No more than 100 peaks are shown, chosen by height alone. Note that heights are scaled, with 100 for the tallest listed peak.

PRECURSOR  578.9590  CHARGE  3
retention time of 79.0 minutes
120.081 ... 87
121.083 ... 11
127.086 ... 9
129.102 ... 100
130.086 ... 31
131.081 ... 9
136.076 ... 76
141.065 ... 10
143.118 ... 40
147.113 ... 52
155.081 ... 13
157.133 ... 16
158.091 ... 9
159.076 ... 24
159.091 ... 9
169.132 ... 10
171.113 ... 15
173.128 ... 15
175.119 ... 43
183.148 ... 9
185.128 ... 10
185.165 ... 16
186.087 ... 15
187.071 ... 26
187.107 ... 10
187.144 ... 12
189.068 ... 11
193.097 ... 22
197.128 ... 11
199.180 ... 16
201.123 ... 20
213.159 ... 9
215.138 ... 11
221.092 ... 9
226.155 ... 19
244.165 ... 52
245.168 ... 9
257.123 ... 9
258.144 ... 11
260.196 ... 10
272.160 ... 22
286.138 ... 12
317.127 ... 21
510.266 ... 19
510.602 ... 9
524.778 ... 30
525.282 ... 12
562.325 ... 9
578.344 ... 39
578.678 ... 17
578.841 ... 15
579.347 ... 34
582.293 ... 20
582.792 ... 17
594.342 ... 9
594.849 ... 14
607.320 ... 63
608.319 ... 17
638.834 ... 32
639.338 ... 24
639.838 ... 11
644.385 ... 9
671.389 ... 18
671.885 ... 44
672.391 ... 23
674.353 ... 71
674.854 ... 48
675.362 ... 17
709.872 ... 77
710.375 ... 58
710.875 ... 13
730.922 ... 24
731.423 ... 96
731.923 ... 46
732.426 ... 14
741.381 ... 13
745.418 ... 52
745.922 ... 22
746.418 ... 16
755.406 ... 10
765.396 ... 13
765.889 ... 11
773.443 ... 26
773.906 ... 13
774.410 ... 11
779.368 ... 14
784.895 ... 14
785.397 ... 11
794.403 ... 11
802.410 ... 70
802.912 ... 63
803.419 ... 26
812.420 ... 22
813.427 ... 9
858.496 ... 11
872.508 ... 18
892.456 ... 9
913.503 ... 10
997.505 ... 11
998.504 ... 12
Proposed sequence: MGQAALDRLGN[+0.9840]GEFVR - confident
Modified residues: deamidation on N11; Calculated monoisotopic mass: 1733.8519 Da; Mass error: +1.9 ppm; Intensity explained: 38%; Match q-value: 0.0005; Residues the ladder does not order: G10-N11, G12-V15
Annotation: imm F 120.081; imm F isotope 121.083; y1-NH3 158.091; y1 175.119; b2 189.068; internal-GQA 257.123; internal-LGN[+0.9840] 286.138; b3 317.127; y9++ 524.778; y9++ isotope 525.282; y10++ 582.293; y10++ isotope 582.792; y5 607.320; y5 isotope 608.319; y11++ 638.834; y11++ isotope 639.338; y11++ 2nd isotope 639.838; y12++ 674.353; y12++ isotope 674.854; y13++ 709.872; y13++ isotope 710.375; y13++ 2nd isotope 710.875; y14-NH3++ 765.396; y14++ 773.906; y14++ isotope 774.410; y7 779.368; y15++ 802.410; y15++ isotope 802.912; y15++ 2nd isotope 803.419; y8 892.456

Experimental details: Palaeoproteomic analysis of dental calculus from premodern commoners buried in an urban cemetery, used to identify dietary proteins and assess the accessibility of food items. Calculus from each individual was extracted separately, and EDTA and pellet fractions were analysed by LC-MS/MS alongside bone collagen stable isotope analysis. The peptides result from digestion with trypsin. The spectra come from Q Exactive Plus, and fragmentation was by HCD.